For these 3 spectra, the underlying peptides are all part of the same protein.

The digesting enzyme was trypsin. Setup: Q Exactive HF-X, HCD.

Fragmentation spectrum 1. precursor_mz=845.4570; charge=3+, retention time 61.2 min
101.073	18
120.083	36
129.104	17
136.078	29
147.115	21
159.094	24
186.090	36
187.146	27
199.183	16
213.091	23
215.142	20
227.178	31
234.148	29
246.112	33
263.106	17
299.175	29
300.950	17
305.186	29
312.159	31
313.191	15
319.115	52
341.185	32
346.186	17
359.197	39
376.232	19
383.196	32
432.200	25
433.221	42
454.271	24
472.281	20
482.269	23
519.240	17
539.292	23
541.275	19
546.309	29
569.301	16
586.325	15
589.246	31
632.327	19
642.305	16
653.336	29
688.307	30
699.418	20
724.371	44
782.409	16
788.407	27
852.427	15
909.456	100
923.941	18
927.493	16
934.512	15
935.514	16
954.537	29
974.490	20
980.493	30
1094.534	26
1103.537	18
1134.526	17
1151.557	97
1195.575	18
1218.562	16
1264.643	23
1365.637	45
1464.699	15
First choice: SGTIINLSSVIGQIGNAGQANYAASK (confident, 99%)
Fragment assignments: imm(Q) at 101.073; y1-H2O at 129.104; imm(Y) at 136.078; y1 at 147.115; int. GQ at 186.090; int. TI-CO at 187.146; int. II-CO at 199.183; int. TI at 215.142; int. II at 227.178; y2 at 234.148; b3 at 246.112; int. IGQ at 299.175; y3 at 305.186; b4-H2O at 341.185; b4 at 359.197; b5-H2O at 454.271; b5 at 472.281; y5 at 539.292; b6-NH3 at 569.301; b6 at 586.325; y6 at 653.336; b7 at 699.418; y7 at 724.371; y8 at 852.427; y9 at 909.456; b10-H2O at 954.537; y10 at 980.493; y11 at 1094.534; y12-NH3 at 1134.526; y12 at 1151.557; y13 at 1264.643

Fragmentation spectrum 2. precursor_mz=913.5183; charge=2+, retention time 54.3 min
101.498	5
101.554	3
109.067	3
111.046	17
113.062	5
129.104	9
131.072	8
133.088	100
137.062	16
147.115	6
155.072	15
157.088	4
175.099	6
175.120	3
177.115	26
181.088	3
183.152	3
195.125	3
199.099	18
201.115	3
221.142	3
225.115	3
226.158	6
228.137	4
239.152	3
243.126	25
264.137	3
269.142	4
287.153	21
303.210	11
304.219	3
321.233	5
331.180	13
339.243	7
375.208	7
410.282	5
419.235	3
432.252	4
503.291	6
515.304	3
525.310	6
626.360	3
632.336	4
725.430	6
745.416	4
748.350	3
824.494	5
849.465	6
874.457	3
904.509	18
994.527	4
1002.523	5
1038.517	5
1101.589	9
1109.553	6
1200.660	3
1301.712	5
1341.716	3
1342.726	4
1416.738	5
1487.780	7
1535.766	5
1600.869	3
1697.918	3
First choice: KPIADTVVQEIEAEGVK (probable, 90%)
Fragment assignments: y1-H2O at 129.104; y1 at 147.115; b2 at 226.158; y3 at 303.210; b3-H2O at 321.233; b3 at 339.243; b4 at 410.282; y4 at 432.252; y5 at 503.291; b5 at 525.310; b6 at 626.360; y6 at 632.336; b7 at 725.430; y7 at 745.416; b8 at 824.494; y16(2+) at 849.465; y8 at 874.457; precursor-H2O(2+) at 904.509; y9 at 1002.523; y10 at 1101.589; y11 at 1200.660; y12 at 1301.712; y13 at 1416.738; y14 at 1487.780; y15 at 1600.869; y16 at 1697.918

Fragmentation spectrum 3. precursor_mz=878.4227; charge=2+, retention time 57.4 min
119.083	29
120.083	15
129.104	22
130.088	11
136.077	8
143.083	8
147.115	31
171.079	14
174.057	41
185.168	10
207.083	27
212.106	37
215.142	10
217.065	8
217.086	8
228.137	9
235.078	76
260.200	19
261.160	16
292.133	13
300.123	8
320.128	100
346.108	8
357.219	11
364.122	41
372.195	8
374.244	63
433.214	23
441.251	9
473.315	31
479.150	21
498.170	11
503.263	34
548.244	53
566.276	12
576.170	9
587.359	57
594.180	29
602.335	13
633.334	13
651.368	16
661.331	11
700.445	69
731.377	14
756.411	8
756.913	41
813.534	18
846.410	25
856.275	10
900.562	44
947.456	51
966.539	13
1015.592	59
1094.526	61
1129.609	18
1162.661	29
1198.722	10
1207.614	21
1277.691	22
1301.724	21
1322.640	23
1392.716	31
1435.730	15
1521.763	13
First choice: M(+15.99)SEDDFDSILNVNLK (confident, 99%)
Fragment assignments: imm(F) at 120.083; y1-H2O at 129.104; y1-NH3 at 130.088; y1 at 147.115; b2-CH4SO at 171.079; a2 at 207.083; b2-H2O at 217.065; int. SE at 217.086; int. LN at 228.137; b2 at 235.078; y2 at 260.200; b3-CH4SO at 300.123; b3-H2O at 346.108; y3-NH3 at 357.219; b3 at 364.122; y3 at 374.244; int. LNVN at 441.251; y4 at 473.315; b4 at 479.150; b5-H2O at 576.170; y5 at 587.359; b5 at 594.180; y6 at 700.445; y7 at 813.534; b7 at 856.275; y8 at 900.562; y9 at 1015.592; y10 at 1162.661; y11 at 1277.691; y12 at 1392.716; y13 at 1521.763

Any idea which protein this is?
3-oxoacyl-[acyl-carrier-protein] reductase (fabG, A0AAW8RB06, Carnobacterium divergens).

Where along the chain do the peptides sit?
KPIADTVVQEIEAEGVK (38-54), MSEDDFDSILNVNLK (100-114), SGTIINLSSVIGQIGNAGQANYAASK (132-157).

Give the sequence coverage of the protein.
58/245 residues (24%).